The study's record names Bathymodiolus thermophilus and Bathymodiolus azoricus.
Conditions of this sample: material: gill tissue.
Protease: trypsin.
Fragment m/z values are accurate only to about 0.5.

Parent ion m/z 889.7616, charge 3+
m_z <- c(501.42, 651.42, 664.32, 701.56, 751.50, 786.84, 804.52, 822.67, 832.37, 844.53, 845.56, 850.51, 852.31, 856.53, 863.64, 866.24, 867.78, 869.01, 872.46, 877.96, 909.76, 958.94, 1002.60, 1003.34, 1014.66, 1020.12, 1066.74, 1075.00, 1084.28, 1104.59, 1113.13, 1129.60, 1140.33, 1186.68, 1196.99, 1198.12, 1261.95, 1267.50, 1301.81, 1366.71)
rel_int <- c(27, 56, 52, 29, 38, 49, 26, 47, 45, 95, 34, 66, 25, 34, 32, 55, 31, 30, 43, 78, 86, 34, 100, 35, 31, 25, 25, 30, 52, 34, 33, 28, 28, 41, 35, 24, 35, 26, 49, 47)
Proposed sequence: AGDLSGYSVSSAGDVN(deam)GDGLDDLIIGAK
Match confidence: fairly high
Mods: deamidation on N16
Formula: C112H179N29O46
Matched intensity: 64%
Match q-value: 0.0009
Ions assigned: [(501.42, "y5"), (651.42, "y13++"), (664.32, "b7"), (751.50, "b8"), (786.84, "y16++"), (822.67, "y17++"), (844.53, "y8"), (845.56, "y8 isotope"), (850.51, "b9"), (866.24, "y18++"), (909.76, "y19++"), (958.94, "y20++"), (1002.60, "y21++"), (1014.66, "y10"), (1084.28, "y22++ or b23++"), (1129.60, "y11"), (1140.33, "b24++"), (1186.68, "y12"), (1196.99, "b25++"), (1267.50, "b14"), (1301.81, "y13"), (1366.71, "b15")]